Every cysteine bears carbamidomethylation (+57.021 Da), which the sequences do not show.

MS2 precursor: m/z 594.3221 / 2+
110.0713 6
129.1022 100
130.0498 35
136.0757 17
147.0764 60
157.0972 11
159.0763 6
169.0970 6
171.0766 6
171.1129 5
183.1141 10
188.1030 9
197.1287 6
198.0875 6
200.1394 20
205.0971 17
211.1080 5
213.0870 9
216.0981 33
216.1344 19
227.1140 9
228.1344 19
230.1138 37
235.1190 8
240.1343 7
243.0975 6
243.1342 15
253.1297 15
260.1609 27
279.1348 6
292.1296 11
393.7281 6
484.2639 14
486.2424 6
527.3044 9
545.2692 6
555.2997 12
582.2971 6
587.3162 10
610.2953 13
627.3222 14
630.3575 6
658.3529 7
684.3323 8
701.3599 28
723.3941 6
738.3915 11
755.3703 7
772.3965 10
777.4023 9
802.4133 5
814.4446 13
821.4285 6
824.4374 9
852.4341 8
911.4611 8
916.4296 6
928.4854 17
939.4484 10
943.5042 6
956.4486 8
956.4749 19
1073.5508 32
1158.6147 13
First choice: GVSKSQNINLQ
Conf.: 99%
Modifications: none
Calculated monoisotopic mass: 1186.6306 Da
Error: -0.8 ppm
Share of listed intensity explained: 39%
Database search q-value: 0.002
Observed mass: 1186.630 Da
Fragment ions:
mz,ion
147.08,y1+
260.16,y2+
157.10,b2+
587.32,b6+
701.36,b7+
814.44,b8+
928.49,b9+
130.05,y1-NH3+
243.13,y2-NH3+
684.33,b7-NH3+
911.46,b9-NH3+
129.10,a2+
216.13,a3+

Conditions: Biological source: Caenorhabditis elegans. Recorded for this sample: strain: syp-4::ha(ie29); gfp::cosa-1(meIs8); genotype: HA-tagged SYP-4, GFP-tagged COSA-1; material: meiotic nuclei from germline; time: young adult (48 hours after L1); medium: peptone-enriched nematode growth medium with E. coli OP50; treatment: bait: anti-HA antibody (SYP-4::HA); extract: anti-HA immunoprecipitation, in-gel digestion. The peptides result from digestion with chymotrypsin.